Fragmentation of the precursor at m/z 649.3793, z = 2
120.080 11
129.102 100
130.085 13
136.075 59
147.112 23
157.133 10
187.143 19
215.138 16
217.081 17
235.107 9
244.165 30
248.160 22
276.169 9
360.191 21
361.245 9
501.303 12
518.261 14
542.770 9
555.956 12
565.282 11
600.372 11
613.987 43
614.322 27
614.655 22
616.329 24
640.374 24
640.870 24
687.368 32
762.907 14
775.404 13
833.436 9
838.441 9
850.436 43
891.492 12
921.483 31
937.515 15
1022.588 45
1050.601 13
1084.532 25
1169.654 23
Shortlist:
* KFTAQVYVLTK	confident, 99%
Molecular formula: C62H100N14O16
Calculated mass: 1296.7442 Da
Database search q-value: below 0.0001
Neutral mass: 1296.744 Da
Order taken from the database: T3-Y7
Fragment annotation: [(147.112, "y1"), (248.160, "y2"), (361.245, "y3"), (1022.588, "y9"), (1169.654, "y10"), (276.169, "b2"), (838.441, "b7"), (937.515, "b8"), (1050.601, "b9"), (129.102, "y1-H2O"), (130.085, "y1-NH3"), (360.191, "b3-NH3"), (640.374, "parent-H2O++"), (640.870, "parent-NH3++"), (120.080, "imm. F"), (136.075, "imm. Y")]

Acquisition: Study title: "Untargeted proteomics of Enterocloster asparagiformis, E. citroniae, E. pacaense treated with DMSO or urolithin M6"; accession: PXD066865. Conditions of this sample: material: cell lysate; treatment: vehicle (DMSO); time: 4 h. Proteins were proteolysed with trypsin. Data were collected on Orbitrap Fusion.